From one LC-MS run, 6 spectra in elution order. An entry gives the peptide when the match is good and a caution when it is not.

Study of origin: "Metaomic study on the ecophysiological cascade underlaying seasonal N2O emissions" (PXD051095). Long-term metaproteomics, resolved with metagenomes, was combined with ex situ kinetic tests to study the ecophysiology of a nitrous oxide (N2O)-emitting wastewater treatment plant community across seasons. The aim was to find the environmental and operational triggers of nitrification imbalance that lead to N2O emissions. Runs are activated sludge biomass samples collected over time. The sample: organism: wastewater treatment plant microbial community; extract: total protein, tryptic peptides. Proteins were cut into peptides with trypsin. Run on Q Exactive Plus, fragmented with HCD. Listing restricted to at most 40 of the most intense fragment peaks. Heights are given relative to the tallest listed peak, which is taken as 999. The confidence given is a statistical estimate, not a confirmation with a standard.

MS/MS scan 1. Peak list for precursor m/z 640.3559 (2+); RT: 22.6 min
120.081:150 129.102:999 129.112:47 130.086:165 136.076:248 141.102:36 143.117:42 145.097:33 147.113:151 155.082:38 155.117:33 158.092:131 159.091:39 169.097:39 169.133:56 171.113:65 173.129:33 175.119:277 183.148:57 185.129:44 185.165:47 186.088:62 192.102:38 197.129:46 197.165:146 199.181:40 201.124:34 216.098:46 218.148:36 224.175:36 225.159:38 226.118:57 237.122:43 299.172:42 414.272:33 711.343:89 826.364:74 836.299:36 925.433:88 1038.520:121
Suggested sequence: KIIVDTYGGSAR
Certainty: fairly high
PTMs: none
Fragment assignments:
ion	m/z
y1	175.119
immonium Y	136.076
y1-NH3	158.092
y10	1038.520
y7	711.343
y9	925.433
y8	826.364
immonium R	129.112
int GSA	216.098
b2-NH3	225.159
b2-H2O	224.175

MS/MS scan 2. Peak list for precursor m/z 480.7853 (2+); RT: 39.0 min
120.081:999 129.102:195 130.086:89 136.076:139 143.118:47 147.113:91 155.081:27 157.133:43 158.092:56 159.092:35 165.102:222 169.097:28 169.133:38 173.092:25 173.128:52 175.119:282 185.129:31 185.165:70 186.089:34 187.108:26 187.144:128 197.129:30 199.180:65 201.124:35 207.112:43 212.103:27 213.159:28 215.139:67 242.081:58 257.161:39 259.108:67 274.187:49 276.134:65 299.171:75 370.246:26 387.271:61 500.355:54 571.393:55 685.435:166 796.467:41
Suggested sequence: FQNALLVR
Certainty: medium
Other candidates: FQNALIVR [very low]
I/L variants: identical fragment masses.
Fragment assignments (first sequence):
ion	m/z
immonium F	120.081
y1	175.119
y6	685.435
int NAL	299.171
int LV-CO	185.165
b2-NH3	259.108
b2	276.134
y3	387.271
y1-NH3	158.092
y5	571.393
y4	500.355
y2	274.187
int AL-CO	157.133
y7-NH3	796.467
y2-NH3	257.161
int NA	186.089
int AL	185.129
int LV	213.159
y3-NH3	370.246

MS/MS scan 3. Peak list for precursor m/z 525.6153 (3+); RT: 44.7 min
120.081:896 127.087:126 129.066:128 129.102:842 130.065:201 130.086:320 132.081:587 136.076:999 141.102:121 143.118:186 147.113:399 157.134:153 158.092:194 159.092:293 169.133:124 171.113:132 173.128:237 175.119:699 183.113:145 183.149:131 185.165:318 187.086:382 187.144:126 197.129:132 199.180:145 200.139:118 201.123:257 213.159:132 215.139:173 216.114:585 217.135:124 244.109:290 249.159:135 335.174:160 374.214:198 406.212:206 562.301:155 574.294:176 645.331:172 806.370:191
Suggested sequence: KSTPFAAQVAAEAAGR
Certainty: fairly high
PTMs: none
Fragment assignments:
ion	m/z
immonium F	120.081
y1	175.119
y4	374.214
y1-NH3	158.092
y6	574.294
y7	645.331

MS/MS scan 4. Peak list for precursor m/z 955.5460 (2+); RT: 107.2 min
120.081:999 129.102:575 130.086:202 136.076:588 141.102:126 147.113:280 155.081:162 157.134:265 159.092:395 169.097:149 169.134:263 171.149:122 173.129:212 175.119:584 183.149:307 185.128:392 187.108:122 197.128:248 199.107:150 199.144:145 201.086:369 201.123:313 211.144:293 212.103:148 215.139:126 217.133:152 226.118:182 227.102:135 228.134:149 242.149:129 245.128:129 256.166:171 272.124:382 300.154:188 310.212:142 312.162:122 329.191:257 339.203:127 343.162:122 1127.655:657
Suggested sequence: AIAEAVDLPVILYNVPGR
Certainty: fairly high
PTMs: none
Fragment assignments:
ion	m/z
y10	1127.655
immonium Y	136.076
y1	175.119
b2	185.128
int AEA	272.124
a2	157.134
y3	329.191
int EAV	300.154
b3	256.166
int LPV	310.212

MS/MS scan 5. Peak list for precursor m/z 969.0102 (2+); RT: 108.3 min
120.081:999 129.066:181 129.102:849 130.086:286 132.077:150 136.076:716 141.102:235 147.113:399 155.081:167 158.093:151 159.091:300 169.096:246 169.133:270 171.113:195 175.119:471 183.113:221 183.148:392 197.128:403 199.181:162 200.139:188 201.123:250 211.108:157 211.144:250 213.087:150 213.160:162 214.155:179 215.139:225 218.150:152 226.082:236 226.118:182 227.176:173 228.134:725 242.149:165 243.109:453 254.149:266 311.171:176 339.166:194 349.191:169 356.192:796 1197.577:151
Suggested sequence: INQIGTLSETFAAIEMAK
Certainty: fairly high
PTMs: none
Fragment assignments:
ion	m/z
immonium F	120.081
y1-H2O	129.102
b3	356.192
b2	228.134
y1	147.113
y1-NH3	130.086
y2-NH3	201.123
b3-NH3	339.166
a2	200.139
y3	349.191
b2-NH3	211.108
y2	218.150
y11	1197.577

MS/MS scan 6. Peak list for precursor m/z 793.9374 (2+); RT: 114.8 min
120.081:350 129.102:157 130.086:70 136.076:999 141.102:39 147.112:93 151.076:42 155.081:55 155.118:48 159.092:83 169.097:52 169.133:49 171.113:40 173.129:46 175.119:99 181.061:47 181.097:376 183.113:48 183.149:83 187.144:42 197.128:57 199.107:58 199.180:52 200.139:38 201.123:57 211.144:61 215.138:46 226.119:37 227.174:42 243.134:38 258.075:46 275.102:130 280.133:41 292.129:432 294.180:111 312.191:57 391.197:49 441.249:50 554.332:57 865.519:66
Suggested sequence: YQVMSIPTILFFK
Certainty: high
PTMs: none
Fragment assignments:
ion	m/z
immonium Y	136.076
b2	292.129
int PT-H2O	181.097
immonium F	120.081
y1-H2O	129.102
b2-NH3	275.102
y2	294.180
y1	147.112
int IP-CO	183.149
y1-NH3	130.086
y7	865.519
int IP	211.144
int PT	199.107
int IPT	312.191
int SI	201.123
int TI-H2O	197.128
y4	554.332
int IL-CO	199.180
y3	441.249
b3	391.197
int SI-H2O	183.113
int TI	215.138
int SI-CO	173.129
int TI-CO	187.144
int IL	227.174
int PT-CO	171.113